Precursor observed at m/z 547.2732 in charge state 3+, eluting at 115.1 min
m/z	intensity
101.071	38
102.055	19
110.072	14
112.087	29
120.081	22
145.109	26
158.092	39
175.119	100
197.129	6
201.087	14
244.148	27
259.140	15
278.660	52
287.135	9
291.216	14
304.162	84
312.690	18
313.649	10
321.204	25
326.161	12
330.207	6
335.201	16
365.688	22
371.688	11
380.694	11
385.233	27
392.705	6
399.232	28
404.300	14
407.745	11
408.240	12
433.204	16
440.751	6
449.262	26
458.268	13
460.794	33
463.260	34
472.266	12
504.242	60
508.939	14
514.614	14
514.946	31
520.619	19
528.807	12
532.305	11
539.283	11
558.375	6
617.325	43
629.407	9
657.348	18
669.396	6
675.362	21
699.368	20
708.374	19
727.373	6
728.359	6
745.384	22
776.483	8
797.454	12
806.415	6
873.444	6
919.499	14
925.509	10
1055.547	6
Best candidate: [+144.1021]-WRS[+79.9663]LQQLAEER [firm]
Mods: an iTRAQ 4-plex tag on the N-terminus and phosphorylation on S3 | Formula: C65[13C]3H111N21[15N]O23P | Calculated monoisotopic mass: 1638.8001 Da | Share of listed intensity explained: 56% | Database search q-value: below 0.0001 | Order taken from the database: W1-R2, S3-L4
Fragment annotation: 101.07 (imm Q), 102.06 (imm E), 112.09 (imm R-NH3), 145.11 (cleaved tag), 158.09 (y1-NH3), 175.12 (y1), 201.09 (internal AE), 244.15 (b2++), 278.66 (b3-H3PO4++), 287.14 (y2-NH3), 304.16 (y2), 335.20 (b4-H3PO4++), 399.23 (b5-H3PO4++), 433.20 (y3), 463.26 (b6-H3PO4++), 504.24 (y4), 514.61 (parent-H3PO4+++), 617.33 (y5), 669.40 (b4-H3PO4), 727.37 (y6-H2O), 728.36 (y6-NH3), 745.38 (y6), 797.45 (b5-H3PO4), 873.44 (y7), 925.51 (b6-H3PO4), 1055.55 (y9-H3PO4)

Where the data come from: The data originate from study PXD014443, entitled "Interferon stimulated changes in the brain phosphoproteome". Sample organism: Mus musculus. Sample details: material: primary astrocytes; extract: singly phosphorylated peptides; fraction: 2. Proteolysis: trypsin. The instrument in this experiment was Q Exactive.